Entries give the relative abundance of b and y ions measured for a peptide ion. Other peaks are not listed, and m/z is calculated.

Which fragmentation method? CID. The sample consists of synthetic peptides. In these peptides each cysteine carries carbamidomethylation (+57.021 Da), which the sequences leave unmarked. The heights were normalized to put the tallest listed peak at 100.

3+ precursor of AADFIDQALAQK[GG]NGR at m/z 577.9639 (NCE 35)
1016.505 [3.0] = b10
971.538 [1.0] = y8
945.468 [12.0] = b9
832.384 [4.0] = b8
795.405 [64.0] = y13^2+
787.417 [13.0] = y6
779.386 [2.0] = b14^2+
761.346 [4.0] = b7
750.876 [3.0] = b13^2+
737.892 [78.0] = y12^2+
716.380 [5.0] = y5
693.854 [3.0] = b12^2+
664.357 [100.0] = y11^2+
633.288 [3.0] = b6
607.815 [34.0] = y10^2+
588.321 [6.0] = y4
550.302 [10.0] = y9^2+
518.261 [19.0] = b5
486.273 [12.0] = y8^2+
450.754 [11.0] = y7^2+
405.177 [13.0] = b4
394.212 [43.0] = y6^2+
358.694 [6.0] = y5^2+
346.183 [4.0] = y3
258.108 [16.0] = b3
232.140 [1.0] = y2
175.119 [2.0] = y1

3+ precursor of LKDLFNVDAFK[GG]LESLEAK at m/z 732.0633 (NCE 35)
1364.706 [5.0] = y11
1249.679 [3.0] = y10
1178.642 [6.0] = y9
1163.609 [16.0] = b10
1041.049 [5.0] = y17^2+
1031.573 [19.0] = y8
1016.541 [16.0] = b9
989.020 [32.0] = b16^2+
977.002 [100.0] = y16^2+
945.504 [18.0] = b8
924.499 [8.0] = b15^2+
919.488 [21.0] = y15^2+
867.957 [6.0] = b14^2+
862.946 [14.0] = y14^2+
830.477 [15.0] = b7
824.441 [16.0] = b13^2+
789.435 [89.0] = y7
759.919 [21.0] = b12^2+
703.377 [23.0] = b11^2+
682.856 [10.0] = y11^2+
676.351 [47.0] = y6
625.343 [33.0] = y10^2+
617.366 [10.0] = b5
589.824 [20.0] = y9^2+
547.309 [31.0] = y5
516.290 [16.0] = y8^2+
473.256 [2.0] = b8^2+
470.297 [5.0] = b4
460.277 [6.0] = y4
357.213 [7.0] = b3
347.193 [5.0] = y3
242.186 [6.0] = b2
218.150 [4.0] = y2

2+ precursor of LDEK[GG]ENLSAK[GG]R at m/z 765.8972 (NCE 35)
1356.675 [25.0] = b10
1302.676 [3.0] = y9
1173.633 [7.0] = y8
1114.537 [9.0] = b9
1043.500 [15.0] = b8
956.468 [39.0] = b7
931.496 [69.0] = y7
843.384 [12.0] = b6
802.453 [66.0] = y6
729.341 [33.0] = b5
709.355 [73.0] = y10^2+
688.410 [33.0] = y5
651.842 [57.0] = y9^2+
600.299 [22.0] = b4
587.320 [24.0] = y8^2+
575.326 [100.0] = y4
557.772 [5.0] = b9^2+
488.294 [39.0] = y3
417.257 [24.0] = y2
358.161 [1.0] = b3
229.118 [1.0] = b2

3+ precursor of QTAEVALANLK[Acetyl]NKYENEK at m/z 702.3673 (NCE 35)
1094.548 [2.0] = y8
1011.547 [2.0] = b10
989.018 [5.0] = y17^2+
979.995 [5.0] = b17^2+
938.494 [47.0] = y16^2+
924.442 [6.0] = y7
915.473 [2.0] = b16^2+
902.976 [19.0] = y15^2+
898.463 [2.0] = b9
858.452 [1.0] = b15^2+
838.454 [38.0] = y14^2+
810.399 [2.0] = y6
793.930 [1.0] = b14^2+
788.920 [100.0] = y13^2+
784.420 [2.0] = b8
753.402 [33.0] = y12^2+
712.399 [1.0] = b13^2+
696.859 [82.0] = y11^2+
682.304 [13.0] = y5
661.341 [15.0] = y10^2+
648.351 [2.0] = b12^2+
604.320 [5.0] = y9^2+
547.777 [5.0] = y8^2+
529.262 [1.0] = b5
519.241 [5.0] = y4
462.725 [4.0] = y7^2+
405.703 [2.0] = y6^2+
390.198 [3.0] = y3
341.656 [1.0] = y5^2+
276.155 [1.0] = y2
230.114 [1.0] = b2